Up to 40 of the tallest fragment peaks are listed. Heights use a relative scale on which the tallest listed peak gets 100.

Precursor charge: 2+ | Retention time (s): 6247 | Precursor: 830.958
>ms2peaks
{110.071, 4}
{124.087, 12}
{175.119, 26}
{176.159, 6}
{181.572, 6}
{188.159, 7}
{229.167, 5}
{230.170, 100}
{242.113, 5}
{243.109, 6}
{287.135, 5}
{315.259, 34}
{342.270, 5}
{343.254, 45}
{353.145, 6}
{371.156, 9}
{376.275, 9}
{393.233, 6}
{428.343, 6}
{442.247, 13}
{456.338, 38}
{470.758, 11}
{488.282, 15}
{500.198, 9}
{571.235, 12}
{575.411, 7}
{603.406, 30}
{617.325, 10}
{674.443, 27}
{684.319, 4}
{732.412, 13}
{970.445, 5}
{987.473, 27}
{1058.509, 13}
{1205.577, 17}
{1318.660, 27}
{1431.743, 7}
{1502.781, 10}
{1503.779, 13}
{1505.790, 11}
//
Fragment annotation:
y1+ 175.12
y4+ 488.28
y5+ 617.33
y9+ 987.47
y10+ 1058.51
y11+ 1205.58
y12+ 1318.66
b1+ 343.25
b2+ 456.34
b3+ 603.41
b4+ 674.44
y2-NH3+ 287.14
y9-NH3+ 970.45
a1+ 315.26
a2+ 428.34
a3+ 575.41
int(PGS) 242.11
int(PGSE) 371.16
int(PGSEE) 500.20
int(PGSEEA) 571.24
tag ion 230.17
Putative peptide: [TMT6plex]-ILFAPGSEEAIER (confidence 99%)
Bonds covered: 7 of 12; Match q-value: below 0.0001; Species: Mus musculus; Precursor neutral mass: 1659.901 Da

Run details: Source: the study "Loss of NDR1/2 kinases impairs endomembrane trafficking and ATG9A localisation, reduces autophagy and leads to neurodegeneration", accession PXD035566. The sample originates from Mus musculus. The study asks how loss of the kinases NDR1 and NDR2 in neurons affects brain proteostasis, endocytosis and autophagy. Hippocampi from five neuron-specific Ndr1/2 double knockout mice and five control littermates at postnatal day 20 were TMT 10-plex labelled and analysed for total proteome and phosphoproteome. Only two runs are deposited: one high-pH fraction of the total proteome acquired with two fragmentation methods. The digesting enzyme was trypsin. Recorded with HCD fragmentation (instrument: Orbitrap Eclipse).